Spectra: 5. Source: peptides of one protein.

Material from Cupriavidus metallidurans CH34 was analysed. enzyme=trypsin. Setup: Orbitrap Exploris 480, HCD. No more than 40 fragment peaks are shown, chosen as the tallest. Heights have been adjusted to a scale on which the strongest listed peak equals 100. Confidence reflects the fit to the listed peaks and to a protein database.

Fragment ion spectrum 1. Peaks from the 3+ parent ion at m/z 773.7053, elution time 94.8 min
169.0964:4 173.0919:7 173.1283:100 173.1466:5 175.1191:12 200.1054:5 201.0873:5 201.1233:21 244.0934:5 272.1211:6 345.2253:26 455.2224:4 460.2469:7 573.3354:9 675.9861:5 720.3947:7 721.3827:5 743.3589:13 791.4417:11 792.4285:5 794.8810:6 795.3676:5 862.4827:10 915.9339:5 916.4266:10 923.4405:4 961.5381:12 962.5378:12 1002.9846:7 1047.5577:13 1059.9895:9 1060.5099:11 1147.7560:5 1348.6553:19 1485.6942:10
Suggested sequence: TVDGVQSFHGEDGQAAFLDGLR 99%
Assignments: y1 = 175.1191 | y3 = 345.2253 | y4 = 460.2469 | y5 = 573.3354 | y6 = 720.3947 | y7 = 791.4417 | y8 = 862.4827 | y10 = 1047.5577 | y13 = 1348.6553 | y14 = 1485.6942 | y14++ = 743.3589 | y20++ = 1059.9895 | b2 = 201.1233 | y17-NH3++ = 915.9339 | a2 = 173.1283

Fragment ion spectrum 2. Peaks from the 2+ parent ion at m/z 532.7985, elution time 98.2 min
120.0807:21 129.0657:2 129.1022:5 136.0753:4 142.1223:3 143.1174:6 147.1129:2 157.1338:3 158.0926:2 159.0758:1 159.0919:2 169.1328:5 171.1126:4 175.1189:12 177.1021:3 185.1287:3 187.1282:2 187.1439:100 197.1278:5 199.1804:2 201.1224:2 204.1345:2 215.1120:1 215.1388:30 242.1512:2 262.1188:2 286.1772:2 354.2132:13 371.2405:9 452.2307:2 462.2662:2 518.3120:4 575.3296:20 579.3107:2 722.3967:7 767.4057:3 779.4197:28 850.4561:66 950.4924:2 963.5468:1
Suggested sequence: TLAGFGFPVR 99%
Assignments: y1 = 175.1189 | y3 = 371.2405 | y4 = 518.3120 | y5 = 575.3296 | y6 = 722.3967 | y7 = 779.4197 | y8 = 850.4561 | y9 = 963.5468 | b2 = 215.1388 | b3 = 286.1772 | y1-NH3 = 158.0926 | y3-NH3 = 354.2132 | b2-H2O = 197.1278 | a2 = 187.1439 | internal-AG = 129.0657 | internal-LA-CO = 157.1338 | internal-LA = 185.1287 | internal-LAG = 242.1512 | internal-GFG = 262.1188 | Imm-F = 120.0807

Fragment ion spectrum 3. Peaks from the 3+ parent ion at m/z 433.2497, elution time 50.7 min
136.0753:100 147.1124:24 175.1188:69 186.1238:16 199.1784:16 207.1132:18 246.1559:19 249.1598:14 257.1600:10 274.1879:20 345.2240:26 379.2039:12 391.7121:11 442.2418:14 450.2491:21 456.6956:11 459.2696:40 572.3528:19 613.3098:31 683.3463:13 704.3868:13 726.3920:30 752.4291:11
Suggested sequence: LAHGAYLINVAR 99%
Assignments: y1 = 175.1188 | y2 = 246.1559 | y3 = 345.2240 | y4 = 459.2696 | y5 = 572.3528 | b4 = 379.2039 | b5 = 450.2491 | b6 = 613.3098 | b7 = 726.3920 | y4-NH3 = 442.2418 | Imm-Y = 136.0753

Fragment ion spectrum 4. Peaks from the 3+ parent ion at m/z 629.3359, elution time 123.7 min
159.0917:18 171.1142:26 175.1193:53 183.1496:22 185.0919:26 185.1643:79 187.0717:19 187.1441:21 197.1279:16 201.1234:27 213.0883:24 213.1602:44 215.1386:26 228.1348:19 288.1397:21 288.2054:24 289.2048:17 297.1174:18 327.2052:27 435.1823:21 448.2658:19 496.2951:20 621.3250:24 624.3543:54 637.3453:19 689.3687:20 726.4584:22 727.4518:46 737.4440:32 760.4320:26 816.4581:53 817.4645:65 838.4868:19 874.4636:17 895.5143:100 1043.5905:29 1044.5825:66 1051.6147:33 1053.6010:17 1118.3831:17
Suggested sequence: ADFTIGVMGVGTLGAHIAR 99%
Assignments: y1 = 175.1193 | y4 = 496.2951 | y6 = 624.3543 | y7 = 737.4440 | y8 = 838.4868 | y9 = 895.5143 | y9++ = 448.2658 | y11 = 1051.6147 | b2 = 187.0717 | b4 = 435.1823 | internal-GVM = 288.1397

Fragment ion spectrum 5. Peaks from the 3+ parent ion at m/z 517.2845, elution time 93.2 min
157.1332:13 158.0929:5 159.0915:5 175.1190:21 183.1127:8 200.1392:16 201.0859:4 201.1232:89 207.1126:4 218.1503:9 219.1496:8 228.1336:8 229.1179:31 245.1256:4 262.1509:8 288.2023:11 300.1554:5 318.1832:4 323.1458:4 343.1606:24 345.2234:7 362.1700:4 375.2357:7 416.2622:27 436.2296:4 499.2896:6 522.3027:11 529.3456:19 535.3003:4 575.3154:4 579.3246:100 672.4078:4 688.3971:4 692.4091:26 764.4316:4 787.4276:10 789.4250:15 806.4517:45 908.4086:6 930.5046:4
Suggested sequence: GQHLVEEDLLAAVR 99%
Assignments: y1 = 175.1190 | y3 = 345.2234 | y4 = 416.2622 | y5 = 529.3456 | b3 = 323.1458 | b4 = 436.2296 | b5 = 535.3003 | b8 = 908.4086 | a2 = 158.0929
Probable second peptide in the scan: DLNIGFISR, 2+, precursor 517.78. Ions: b2 = 229.1179 | y2 = 262.1509 | b3 = 343.1606 | y3 = 375.2357 | y4 = 522.3027 | y5 = 579.3246 | y6 = 692.4091 | y7 = 806.4517

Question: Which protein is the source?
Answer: 2-ketoacid reductase (ycdW, Q1LS72).

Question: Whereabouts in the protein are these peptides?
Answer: ADFTIGVMGVGTLGAHIAR (136-154), TLAGFGFPVR (155-164), TVDGVQSFHGEDGQAAFLDGLR (172-193), LAHGAYLINVAR (217-228), GQHLVEEDLLAAVR (229-242).

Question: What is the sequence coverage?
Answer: They cover 25% of the protein, 77 of its 313 residues.